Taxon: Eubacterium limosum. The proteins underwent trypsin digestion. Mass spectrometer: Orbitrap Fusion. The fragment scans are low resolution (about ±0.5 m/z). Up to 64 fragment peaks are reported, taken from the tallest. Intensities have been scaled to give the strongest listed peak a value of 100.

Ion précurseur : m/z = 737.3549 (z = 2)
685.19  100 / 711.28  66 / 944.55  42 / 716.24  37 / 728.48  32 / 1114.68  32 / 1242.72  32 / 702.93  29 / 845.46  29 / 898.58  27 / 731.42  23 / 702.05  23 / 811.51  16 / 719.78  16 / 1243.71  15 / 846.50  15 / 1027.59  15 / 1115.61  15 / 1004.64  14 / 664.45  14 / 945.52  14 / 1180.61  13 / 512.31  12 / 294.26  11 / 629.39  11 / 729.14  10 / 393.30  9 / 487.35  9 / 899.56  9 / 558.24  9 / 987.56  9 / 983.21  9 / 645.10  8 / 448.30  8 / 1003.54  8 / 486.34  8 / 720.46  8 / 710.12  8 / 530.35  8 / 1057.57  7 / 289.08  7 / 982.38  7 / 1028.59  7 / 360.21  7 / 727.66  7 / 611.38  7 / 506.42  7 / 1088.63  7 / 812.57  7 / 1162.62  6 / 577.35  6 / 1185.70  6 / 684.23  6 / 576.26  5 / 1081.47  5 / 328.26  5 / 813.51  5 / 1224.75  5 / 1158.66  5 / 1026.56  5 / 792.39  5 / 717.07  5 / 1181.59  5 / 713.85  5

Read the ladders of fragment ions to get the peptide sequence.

At charge 2+, a precursor m/z of 737.3549 gives a neutral mass of 1472.695 Da.

y ladder from the C-terminus, baseline water + proton = 19.018:
y2 294.26: +275.24 = a gap that could be C(+57.02) + D, or F + K/Q, or K/Q + M(+15.99)
y3 393.30: +99.04 = V
y4 506.42: +113.12 = L/I
y5 577.35: +70.93 = A
y6 664.45: +87.10 = S
y7 811.51: +147.06 = F
y8 898.58: +87.07 = S
y9 1027.59: +129.01 = E
y10 1114.68: +87.09 = S
y11 1185.70: +71.02 = A
y12 1242.72: +57.02 = G
Intact peptide (MH+) less the final y ion: 230.98 = a gap that could be A + C(+57.02)

For the b series, read from the N-terminus and start from a proton (1.007):
b ion 289.08: +288.07 = a gap that could be C(+57.02) + K/Q
b ion 360.21: +71.13 = A
b ion 576.26: +216.05 = a gap that could be D + T, or E + S
b ion 1081.47: +505.21 = a gap, not read here
b ion 1180.61: +99.14 = V
Taking water and the last b ion from MH+ leaves 275.08 = a gap that could be C(+57.02) + D, or F + K/Q, or K/Q + M(+15.99)

That gives (230.98 Da)GASESFSALV(275.24 Da); these steps do not settle the rest. L is written for L/I.

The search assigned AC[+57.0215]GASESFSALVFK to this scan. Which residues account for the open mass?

AC[+57.0215] accounts for the 230.98 gap (calc. 231.068).
FK accounts for the 275.24 gap (calc. 275.163).
Total: 1472.697 Da calculated, 1472.695 Da from the precursor.

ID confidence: almost certain
Marked peaks:
p-H2O 2+: 728.48
y10: 1114.68
y12: 1242.72
y8: 898.58
y13 2+: 702.05
y7: 811.51
y12 M+1: 1243.71
y9: 1027.59
y10 M+1: 1115.61
y6: 664.45
b12: 1180.61
y2: 294.26
y3: 393.30
y8 M+1: 899.56
b6-H2O: 558.24
b3: 289.08
y9 M+1: 1028.59
b4: 360.21
y4: 506.42
y7 M+1: 812.57
b12-H2O: 1162.62
y5: 577.35
y11: 1185.70
b6: 576.26
b11: 1081.47
y12-H2O: 1224.75
b8-H2O: 792.39
b12 M+1: 1181.59